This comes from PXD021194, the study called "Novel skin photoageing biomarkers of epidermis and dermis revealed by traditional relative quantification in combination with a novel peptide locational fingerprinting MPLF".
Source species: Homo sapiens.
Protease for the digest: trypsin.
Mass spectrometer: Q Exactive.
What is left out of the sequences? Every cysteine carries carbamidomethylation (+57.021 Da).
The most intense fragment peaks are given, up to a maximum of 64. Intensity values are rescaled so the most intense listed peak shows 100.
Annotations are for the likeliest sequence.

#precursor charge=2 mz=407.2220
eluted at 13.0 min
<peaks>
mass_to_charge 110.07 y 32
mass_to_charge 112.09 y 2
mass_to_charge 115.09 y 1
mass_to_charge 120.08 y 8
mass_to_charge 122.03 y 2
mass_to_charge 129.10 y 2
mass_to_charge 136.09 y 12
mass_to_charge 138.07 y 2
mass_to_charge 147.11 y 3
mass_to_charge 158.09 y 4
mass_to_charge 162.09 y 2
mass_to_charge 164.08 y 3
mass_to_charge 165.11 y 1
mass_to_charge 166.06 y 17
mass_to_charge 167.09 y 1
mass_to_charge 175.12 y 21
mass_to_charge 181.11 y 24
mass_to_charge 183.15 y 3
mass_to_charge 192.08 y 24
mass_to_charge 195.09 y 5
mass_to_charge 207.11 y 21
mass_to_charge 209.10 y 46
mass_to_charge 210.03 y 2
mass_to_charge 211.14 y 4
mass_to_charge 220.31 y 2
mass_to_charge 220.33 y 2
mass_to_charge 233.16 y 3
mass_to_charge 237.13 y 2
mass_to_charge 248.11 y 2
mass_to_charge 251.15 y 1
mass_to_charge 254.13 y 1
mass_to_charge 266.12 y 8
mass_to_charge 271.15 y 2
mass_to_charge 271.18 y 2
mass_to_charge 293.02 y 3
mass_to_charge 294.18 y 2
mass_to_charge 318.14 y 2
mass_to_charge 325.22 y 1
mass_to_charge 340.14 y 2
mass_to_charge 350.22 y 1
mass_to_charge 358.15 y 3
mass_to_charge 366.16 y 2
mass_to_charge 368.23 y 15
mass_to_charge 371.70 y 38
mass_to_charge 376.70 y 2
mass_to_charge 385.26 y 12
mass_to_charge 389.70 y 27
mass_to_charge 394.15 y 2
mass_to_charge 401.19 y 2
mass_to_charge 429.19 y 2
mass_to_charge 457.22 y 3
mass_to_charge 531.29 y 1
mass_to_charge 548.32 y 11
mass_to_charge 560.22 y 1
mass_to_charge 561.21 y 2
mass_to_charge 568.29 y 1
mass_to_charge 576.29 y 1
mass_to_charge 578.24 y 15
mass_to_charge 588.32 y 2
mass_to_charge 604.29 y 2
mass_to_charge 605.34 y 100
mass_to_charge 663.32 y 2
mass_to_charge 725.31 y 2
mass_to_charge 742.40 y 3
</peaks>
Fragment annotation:
147.11: y1
548.32: y4
605.34: y5
742.40: y6
371.70: y6^2
209.10: b2
266.12: b3
129.10: y1-18
531.29: y4-17
588.32: y5-17
248.11: b3-18
181.11: a2
167.09: internal-HG-28
195.09: internal-HG
110.07: H immonium
Likeliest peptide: AHGLKCK
Match confidence: 80%